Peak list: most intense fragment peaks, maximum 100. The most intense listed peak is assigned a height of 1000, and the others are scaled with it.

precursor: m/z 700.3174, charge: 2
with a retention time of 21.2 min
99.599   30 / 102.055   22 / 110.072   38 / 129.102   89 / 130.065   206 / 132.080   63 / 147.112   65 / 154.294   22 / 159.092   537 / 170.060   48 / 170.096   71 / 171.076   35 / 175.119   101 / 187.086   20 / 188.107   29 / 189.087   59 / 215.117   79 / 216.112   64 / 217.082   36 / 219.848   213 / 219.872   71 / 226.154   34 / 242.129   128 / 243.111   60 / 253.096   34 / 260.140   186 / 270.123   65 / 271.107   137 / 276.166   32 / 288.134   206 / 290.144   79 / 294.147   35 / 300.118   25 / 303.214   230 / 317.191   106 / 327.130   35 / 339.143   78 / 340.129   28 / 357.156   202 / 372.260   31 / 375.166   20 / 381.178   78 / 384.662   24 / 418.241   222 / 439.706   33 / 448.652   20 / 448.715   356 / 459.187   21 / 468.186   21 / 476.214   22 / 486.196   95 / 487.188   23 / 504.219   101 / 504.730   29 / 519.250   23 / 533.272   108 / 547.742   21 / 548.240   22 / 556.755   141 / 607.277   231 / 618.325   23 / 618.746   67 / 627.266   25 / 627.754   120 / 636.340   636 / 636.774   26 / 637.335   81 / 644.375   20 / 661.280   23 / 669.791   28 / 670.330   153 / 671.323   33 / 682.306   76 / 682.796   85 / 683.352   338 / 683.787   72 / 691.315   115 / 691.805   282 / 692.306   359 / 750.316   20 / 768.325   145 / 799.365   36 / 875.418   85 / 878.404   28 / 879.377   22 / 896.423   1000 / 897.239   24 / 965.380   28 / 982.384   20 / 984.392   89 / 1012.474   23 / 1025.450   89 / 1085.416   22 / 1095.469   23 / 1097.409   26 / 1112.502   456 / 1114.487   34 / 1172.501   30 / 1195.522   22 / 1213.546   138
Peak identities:
m/z 147.112: y1
m/z 303.214: y2
m/z 418.241: y3
m/z 533.272: y4
m/z 670.330: y5
m/z 799.365: y6
m/z 896.423: y7
m/z 448.715: y7^2
m/z 1025.450: y8
m/z 1112.502: y9
m/z 556.755: y9^2
m/z 1213.546: y10
m/z 607.277: y10^2
m/z 288.134: b2
m/z 375.166: b3
m/z 504.219: b4
m/z 982.384: b8
m/z 1097.409: b9
m/z 627.266: b10^2
m/z 129.102: y1-18
m/z 878.404: y7-18
m/z 439.706: y7-18^2
m/z 504.730: y8-17^2
m/z 1095.469: y9-17
m/z 547.742: y9-18^2
m/z 548.240: y9-17^2
m/z 1195.522: y10-18
m/z 270.123: b2-18
m/z 357.156: b3-18
m/z 486.196: b4-18
m/z 618.746: b10-17^2
m/z 260.140: a2
m/z 476.214: a4
m/z 691.315: parent-18^2
m/z 691.805: parent-17^2
m/z 171.076: TS-18 internal
m/z 189.087: TS internal
m/z 217.082: SE internal
m/z 750.316: PEHDDR internal
m/z 102.055: imm E
m/z 110.072: imm H
m/z 159.092: imm W
m/z 692.306: parent-17^2 13C
Suggested sequence: WTSEPEHDDRK (prob. 99%)
PTMs: none
Chemical formula: C59H86N18O22
Precursor mass error: +2.7 ppm
Species: Drosophila melanogaster
Measured neutral mass: 1398.620 Da

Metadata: Species: Drosophila melanogaster. Experimental condition: material: flight muscle. Digestion protease: trypsin. Fragmentation: HCD; instrument: Q Exactive HF.